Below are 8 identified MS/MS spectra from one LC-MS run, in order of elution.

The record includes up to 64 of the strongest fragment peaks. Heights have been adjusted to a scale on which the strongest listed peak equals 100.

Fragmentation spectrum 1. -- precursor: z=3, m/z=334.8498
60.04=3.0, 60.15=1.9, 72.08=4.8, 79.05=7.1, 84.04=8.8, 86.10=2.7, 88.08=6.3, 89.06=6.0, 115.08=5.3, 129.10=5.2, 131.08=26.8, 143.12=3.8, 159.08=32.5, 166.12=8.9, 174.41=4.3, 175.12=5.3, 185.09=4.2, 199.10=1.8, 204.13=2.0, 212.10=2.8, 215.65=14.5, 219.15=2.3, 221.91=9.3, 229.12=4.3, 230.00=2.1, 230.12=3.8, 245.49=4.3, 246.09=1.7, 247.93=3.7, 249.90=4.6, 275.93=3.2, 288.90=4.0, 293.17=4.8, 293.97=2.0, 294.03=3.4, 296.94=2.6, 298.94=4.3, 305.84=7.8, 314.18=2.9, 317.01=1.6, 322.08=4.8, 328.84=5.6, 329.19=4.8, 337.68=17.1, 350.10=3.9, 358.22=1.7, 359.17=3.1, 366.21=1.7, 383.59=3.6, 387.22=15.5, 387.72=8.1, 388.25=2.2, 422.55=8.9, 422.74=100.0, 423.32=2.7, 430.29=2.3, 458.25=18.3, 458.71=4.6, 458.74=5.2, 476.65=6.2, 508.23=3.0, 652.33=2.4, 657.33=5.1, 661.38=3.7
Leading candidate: SAAVEDVRR
Reliability: very high, 99%
Precursor mass error: +2.2 ppm
Observed mass: 1001.528 Da
Assigned peaks:
m/z 422.74: y7++
m/z 159.08: b2+
m/z 131.08: a2+
m/z 458.25: y8++
m/z 337.68: y5++
m/z 387.22: y6++
m/z 215.65: y3++
m/z 166.12: y2++
m/z 328.84: prec-H2O+++
m/z 175.12: y1+
m/z 657.33: y5-NH3+
m/z 329.19: b4+
m/z 72.08: imm V
m/z 229.12: int. VE
m/z 230.12: b3+
m/z 60.04: a1+
m/z 430.29: y3+

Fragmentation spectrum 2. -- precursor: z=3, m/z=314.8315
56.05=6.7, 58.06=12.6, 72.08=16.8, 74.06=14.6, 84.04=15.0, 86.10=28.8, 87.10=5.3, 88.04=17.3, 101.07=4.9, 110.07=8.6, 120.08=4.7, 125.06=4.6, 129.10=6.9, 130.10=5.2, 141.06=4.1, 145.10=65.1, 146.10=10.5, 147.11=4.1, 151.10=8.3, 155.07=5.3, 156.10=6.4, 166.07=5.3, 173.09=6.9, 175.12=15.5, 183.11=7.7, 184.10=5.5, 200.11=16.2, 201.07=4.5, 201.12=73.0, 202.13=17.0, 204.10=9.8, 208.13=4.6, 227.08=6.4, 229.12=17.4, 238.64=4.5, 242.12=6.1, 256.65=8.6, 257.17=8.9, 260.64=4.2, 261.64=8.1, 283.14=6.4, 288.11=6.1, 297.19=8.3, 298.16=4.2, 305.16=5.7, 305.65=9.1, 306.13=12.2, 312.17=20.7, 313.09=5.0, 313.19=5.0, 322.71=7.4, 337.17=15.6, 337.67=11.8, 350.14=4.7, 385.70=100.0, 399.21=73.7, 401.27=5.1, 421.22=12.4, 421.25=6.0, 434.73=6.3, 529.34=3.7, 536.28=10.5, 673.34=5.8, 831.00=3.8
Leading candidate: TAPHDVFR
Reliability: very high, 99%
Precursor mass error: +0.8 ppm
Observed mass: 941.473 Da
Assigned peaks:
m/z 385.70: y6++
m/z 145.10: a2+
m/z 88.04: imm D
m/z 72.08: imm V
m/z 337.17: y5++
m/z 175.12: y1+
m/z 74.06: a1+
m/z 421.22: y7++
m/z 536.28: y4+
m/z 204.10: b4++
m/z 110.07: imm H
m/z 173.09: b2+
m/z 421.25: y3+
m/z 673.34: y5+
m/z 350.14: int. PHD

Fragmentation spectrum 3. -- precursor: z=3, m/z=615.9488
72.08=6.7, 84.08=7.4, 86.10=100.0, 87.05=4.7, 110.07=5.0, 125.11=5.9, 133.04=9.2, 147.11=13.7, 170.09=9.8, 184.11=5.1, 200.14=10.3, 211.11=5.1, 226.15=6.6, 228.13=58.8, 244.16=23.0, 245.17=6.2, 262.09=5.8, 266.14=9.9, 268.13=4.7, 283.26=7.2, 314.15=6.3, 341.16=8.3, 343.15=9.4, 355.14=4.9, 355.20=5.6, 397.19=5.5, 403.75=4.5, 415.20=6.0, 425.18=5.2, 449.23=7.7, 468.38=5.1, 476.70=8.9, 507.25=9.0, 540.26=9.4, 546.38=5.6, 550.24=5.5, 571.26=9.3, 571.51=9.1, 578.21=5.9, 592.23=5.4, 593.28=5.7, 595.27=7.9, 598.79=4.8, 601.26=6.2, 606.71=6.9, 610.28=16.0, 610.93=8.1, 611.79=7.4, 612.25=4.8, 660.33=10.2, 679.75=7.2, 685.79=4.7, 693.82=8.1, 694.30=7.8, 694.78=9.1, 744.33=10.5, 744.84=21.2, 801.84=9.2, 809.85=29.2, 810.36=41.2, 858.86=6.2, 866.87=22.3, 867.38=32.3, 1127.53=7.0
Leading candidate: INMTC[+57.0215]VNHESGMVEPK
Reliability: very high, 99%
Precursor mass error: +1.4 ppm
Observed mass: 1844.825 Da
Assigned peaks:
m/z 86.10: imm L/I
m/z 228.13: b2+
m/z 867.38: y15++ isotope
m/z 809.85: y14++
m/z 244.16: y2+
m/z 866.87: y15++
m/z 610.28: prec-NH3+++
m/z 147.11: y1+
m/z 744.33: y13++
m/z 200.14: a2+
m/z 660.33: y6+
m/z 801.84: b14++
m/z 507.25: y9++
m/z 341.16: b3-H2O+
m/z 693.82: y12++
m/z 1127.53: y10+
m/z 72.08: imm V
m/z 262.09: int. TC[+57.0215]
m/z 355.20: y3-H2O+
m/z 550.24: b9++
m/z 211.11: b2-NH3+
m/z 110.07: imm H
m/z 87.05: imm N

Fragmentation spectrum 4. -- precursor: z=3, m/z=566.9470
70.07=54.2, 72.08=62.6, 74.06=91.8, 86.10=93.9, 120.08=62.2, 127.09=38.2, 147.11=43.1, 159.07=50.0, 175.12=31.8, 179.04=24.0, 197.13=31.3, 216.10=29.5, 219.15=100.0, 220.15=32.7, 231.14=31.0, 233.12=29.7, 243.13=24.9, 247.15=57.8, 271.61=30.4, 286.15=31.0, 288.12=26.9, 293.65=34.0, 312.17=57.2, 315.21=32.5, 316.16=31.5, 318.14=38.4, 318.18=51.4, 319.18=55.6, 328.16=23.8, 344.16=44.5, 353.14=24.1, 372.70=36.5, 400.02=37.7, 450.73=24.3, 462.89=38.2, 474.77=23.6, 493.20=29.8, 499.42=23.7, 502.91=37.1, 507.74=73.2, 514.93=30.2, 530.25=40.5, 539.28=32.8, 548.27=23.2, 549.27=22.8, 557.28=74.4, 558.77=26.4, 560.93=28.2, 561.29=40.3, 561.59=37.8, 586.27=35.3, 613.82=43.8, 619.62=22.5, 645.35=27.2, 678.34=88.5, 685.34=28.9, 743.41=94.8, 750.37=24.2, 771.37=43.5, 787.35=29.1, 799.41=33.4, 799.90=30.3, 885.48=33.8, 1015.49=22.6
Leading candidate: TGGQELVGGLDC[+57.0215]TVHR
Reliability: very high, 99%
Precursor mass error: +2.1 ppm
Observed mass: 1697.819 Da
Assigned peaks:
m/z 86.10: imm L/I
m/z 74.06: a1+
m/z 678.34: y12++
m/z 557.28: y10++
m/z 507.74: y9++
m/z 72.08: imm V
m/z 312.17: y2+
m/z 159.07: b2+
m/z 344.16: b4+
m/z 613.82: y11++
m/z 586.27: b6+
m/z 799.41: b9+
m/z 175.12: y1+
m/z 316.16: a4+
m/z 216.10: b3+
m/z 787.35: y6+
m/z 560.93: prec-H2O+++
m/z 450.73: y7++
m/z 548.27: y10-H2O++

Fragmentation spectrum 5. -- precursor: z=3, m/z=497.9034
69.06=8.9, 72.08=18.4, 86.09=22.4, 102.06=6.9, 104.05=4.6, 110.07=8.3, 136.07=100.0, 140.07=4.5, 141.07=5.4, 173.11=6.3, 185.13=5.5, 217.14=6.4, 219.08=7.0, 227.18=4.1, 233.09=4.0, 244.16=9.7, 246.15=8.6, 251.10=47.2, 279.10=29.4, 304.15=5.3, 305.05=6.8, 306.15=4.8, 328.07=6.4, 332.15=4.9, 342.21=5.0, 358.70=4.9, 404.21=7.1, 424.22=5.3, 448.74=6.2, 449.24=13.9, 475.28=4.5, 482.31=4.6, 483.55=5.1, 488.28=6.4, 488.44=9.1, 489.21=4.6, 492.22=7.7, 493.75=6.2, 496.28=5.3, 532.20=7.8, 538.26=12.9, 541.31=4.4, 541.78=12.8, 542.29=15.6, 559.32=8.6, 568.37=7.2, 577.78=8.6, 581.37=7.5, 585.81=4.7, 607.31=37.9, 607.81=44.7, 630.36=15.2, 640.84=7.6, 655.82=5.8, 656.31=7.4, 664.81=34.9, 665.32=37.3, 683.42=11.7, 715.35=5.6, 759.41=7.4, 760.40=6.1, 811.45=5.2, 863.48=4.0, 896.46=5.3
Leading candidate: YDMSVHEAAELAR
Reliability: very high, 99%
Precursor mass error: +4.0 ppm
Observed mass: 1490.688 Da
Assigned peaks:
m/z 136.07: imm Y
m/z 251.10: a2+
m/z 607.81: y11++ isotope
m/z 607.31: y11++
m/z 664.81: y12++
m/z 279.10: b2+
m/z 86.09: imm L/I
m/z 72.08: imm V
m/z 542.29: y5-NH3+
m/z 630.36: y6+
m/z 541.78: y10++
m/z 246.15: y2+
m/z 559.32: y5+
m/z 110.07: imm H
m/z 492.22: prec-NH3+++
m/z 656.31: y12-NH3++
m/z 759.41: y7+
m/z 219.08: int. MS
m/z 102.06: imm E
m/z 488.28: y4+
m/z 448.74: y8++
m/z 655.82: y12-H2O++
m/z 185.13: int. LA
m/z 896.46: y8+
m/z 342.21: y3-NH3+
m/z 104.05: imm M
m/z 541.31: y5-H2O+

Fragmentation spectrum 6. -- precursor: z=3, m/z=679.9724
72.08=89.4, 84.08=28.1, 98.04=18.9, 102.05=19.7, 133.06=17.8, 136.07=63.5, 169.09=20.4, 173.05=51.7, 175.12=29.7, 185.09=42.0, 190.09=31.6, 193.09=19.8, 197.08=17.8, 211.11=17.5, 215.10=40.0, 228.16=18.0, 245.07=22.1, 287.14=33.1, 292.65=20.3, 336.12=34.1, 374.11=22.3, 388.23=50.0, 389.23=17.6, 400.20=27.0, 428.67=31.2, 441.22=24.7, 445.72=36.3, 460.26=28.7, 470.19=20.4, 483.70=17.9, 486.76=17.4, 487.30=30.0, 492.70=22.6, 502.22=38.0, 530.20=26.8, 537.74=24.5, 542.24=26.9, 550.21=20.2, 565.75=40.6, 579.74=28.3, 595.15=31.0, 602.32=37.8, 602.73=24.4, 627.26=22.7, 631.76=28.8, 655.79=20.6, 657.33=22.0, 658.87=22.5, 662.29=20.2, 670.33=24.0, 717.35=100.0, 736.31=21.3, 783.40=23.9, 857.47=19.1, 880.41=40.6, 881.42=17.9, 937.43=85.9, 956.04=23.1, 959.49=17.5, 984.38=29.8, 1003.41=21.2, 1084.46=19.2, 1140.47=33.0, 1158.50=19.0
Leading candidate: EDEDRLDEVGYDDVGGVR
Reliability: high, 90%
Precursor mass error: +1.5 ppm
Observed mass: 2036.895 Da
Assigned peaks:
m/z 717.35: y7+
m/z 72.08: imm V
m/z 937.43: y9+
m/z 136.07: imm Y
m/z 388.23: y4+
m/z 880.41: y8+
m/z 602.32: y6+
m/z 336.12: int. GYD
m/z 1140.47: b10-H2O+
m/z 428.67: b7-NH3++
m/z 487.30: y5+
m/z 984.38: b8-H2O+
m/z 175.12: y1+
m/z 579.74: b10++
m/z 492.70: b8-H2O++
m/z 374.11: b3+
m/z 245.07: b2+
m/z 102.05: a1+

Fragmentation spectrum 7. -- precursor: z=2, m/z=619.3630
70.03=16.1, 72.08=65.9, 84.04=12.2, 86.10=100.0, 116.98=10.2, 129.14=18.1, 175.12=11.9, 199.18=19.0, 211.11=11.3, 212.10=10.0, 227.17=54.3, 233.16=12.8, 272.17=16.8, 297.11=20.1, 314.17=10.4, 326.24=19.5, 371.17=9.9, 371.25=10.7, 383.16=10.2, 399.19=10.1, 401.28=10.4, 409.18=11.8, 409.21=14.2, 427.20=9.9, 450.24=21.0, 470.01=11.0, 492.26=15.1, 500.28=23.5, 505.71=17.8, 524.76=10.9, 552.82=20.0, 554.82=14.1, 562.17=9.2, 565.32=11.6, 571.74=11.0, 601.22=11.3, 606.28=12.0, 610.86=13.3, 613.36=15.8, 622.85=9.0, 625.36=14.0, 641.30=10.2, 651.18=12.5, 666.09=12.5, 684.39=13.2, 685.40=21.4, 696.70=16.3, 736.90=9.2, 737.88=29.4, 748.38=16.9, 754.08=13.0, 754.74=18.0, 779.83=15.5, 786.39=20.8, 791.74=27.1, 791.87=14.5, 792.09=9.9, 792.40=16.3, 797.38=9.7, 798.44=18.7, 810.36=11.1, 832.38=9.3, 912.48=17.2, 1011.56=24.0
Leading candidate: LLVNNAIEVPR
Reliability: high, 90%
Precursor mass error: -6.1 ppm
Observed mass: 1236.711 Da
Assigned peaks:
m/z 86.10: imm L/I
m/z 72.08: imm V
m/z 227.17: b2+
m/z 1011.56: y9+
m/z 500.28: y4+
m/z 326.24: b3+
m/z 199.18: a2+
m/z 798.44: y7+
m/z 912.48: y8+
m/z 272.17: y2+
m/z 613.36: y5+
m/z 625.36: b6+
m/z 610.86: prec-NH3++
m/z 684.39: y6+
m/z 175.12: y1+
m/z 371.25: y3+
m/z 314.17: int. AIE

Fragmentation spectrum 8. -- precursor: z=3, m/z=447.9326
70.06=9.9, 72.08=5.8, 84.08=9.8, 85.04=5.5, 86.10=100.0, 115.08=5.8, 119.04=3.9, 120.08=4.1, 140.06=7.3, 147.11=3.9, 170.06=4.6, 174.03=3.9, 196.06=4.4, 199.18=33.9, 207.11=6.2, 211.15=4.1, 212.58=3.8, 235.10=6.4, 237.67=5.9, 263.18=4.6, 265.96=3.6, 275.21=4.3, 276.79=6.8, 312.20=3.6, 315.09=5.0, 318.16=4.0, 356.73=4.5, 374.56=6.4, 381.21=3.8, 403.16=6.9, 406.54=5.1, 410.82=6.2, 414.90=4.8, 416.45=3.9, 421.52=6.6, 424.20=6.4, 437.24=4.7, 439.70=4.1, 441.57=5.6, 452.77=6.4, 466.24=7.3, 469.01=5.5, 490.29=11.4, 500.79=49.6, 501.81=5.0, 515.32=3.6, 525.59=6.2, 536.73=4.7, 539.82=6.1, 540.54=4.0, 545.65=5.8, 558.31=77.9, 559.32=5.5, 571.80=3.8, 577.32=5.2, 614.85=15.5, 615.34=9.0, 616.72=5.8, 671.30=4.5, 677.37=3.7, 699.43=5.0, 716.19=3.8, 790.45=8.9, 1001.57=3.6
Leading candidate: LIDPILEC[+57.0215]LKK
Reliability: very high, 99%
Precursor mass error: +1.6 ppm
Observed mass: 1340.776 Da
Assigned peaks:
m/z 86.10: imm L/I
m/z 558.31: y9++
m/z 500.79: y8++
m/z 199.18: a2+
m/z 614.85: y10++
m/z 70.06: imm P
m/z 790.45: y6+
m/z 403.16: int. LEC[+57.0215]
m/z 275.21: y2+
m/z 211.15: int. PI
m/z 147.11: y1+
m/z 677.37: y5+

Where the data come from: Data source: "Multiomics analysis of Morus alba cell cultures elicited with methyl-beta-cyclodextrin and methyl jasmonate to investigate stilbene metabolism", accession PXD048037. Species of origin: Morus alba. The protease here was trypsin. Instrument: 6550 iFunnel Q-TOF LC/MS; fragmentation: CID.